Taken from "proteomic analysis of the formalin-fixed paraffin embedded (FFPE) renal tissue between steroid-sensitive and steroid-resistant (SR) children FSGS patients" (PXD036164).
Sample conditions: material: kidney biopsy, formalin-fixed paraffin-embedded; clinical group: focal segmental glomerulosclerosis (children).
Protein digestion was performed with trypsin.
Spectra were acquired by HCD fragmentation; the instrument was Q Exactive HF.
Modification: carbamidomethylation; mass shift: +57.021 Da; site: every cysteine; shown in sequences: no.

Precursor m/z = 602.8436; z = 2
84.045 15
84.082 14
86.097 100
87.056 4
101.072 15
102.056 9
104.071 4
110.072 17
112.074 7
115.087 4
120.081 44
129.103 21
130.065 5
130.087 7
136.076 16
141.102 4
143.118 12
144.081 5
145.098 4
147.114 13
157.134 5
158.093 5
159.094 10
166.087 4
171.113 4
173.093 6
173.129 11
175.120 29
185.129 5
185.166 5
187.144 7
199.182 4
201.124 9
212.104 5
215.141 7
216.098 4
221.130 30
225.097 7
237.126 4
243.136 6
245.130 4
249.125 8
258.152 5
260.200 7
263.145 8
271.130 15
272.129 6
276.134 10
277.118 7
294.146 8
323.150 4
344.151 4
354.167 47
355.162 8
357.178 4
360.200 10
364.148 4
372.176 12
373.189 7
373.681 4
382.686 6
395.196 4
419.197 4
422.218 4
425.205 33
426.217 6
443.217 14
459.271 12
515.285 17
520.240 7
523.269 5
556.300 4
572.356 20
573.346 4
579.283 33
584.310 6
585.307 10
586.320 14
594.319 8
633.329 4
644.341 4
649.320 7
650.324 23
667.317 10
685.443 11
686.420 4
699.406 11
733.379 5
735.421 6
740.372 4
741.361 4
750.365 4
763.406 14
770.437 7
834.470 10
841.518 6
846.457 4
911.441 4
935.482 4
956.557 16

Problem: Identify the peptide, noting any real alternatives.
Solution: TFDK[Formyl]ILVANR
Posterior probability: 90%

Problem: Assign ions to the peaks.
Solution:
immonium L/I 86.097
immonium N 87.056
immonium F 120.081
y1-NH3 158.093
y1 175.120
a2 221.130
b2 249.125
y3 360.200
b3 364.148
int FDK[Formyl] 419.197
y4 459.271
b4 520.240
y5 572.356
parent-NH3^2 594.319
b5 633.329
y6 685.443
y7 841.518
y8 956.557